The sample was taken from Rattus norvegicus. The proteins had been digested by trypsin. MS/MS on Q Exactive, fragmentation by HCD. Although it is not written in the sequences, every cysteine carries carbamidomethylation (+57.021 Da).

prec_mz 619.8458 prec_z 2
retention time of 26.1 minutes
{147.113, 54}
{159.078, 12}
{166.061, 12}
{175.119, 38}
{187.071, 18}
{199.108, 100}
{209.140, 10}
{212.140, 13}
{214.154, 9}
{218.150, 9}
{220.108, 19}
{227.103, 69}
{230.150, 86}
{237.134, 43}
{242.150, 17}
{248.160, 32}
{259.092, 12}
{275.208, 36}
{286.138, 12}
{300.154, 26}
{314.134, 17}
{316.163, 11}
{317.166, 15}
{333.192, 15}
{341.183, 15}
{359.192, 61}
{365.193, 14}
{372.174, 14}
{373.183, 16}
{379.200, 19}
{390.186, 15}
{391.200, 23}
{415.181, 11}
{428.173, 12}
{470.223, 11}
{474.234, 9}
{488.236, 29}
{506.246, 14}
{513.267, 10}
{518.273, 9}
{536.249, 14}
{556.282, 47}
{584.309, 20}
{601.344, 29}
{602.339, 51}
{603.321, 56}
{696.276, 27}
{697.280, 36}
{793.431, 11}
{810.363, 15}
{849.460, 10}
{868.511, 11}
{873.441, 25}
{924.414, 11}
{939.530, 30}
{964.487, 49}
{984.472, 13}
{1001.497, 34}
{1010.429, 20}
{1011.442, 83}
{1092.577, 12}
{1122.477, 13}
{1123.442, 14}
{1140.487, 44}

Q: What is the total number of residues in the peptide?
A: Peptide length = 12 residues.

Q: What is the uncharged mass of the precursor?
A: From (m/z − 1.00728) × 2 we get 1237.677 Da.

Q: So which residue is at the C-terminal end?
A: Lysine, i.e. K.

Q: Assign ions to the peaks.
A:
147.113 → y1
159.078 → a2
187.071 → b2
275.208 → y2
300.154 → b3
341.183 → b7 2+
474.234 → b10-NH3 2+
584.309 → b6
849.460 → b9
868.511 → y8
939.530 → y9
964.487 → b10
1092.577 → b11

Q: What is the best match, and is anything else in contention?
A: DAIAGRPPADKK (near certain, 99%)

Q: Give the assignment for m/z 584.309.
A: The annotation at m/z 584.309 is b6, which stands for the first 6 residues (DAIAGR), charge 1+.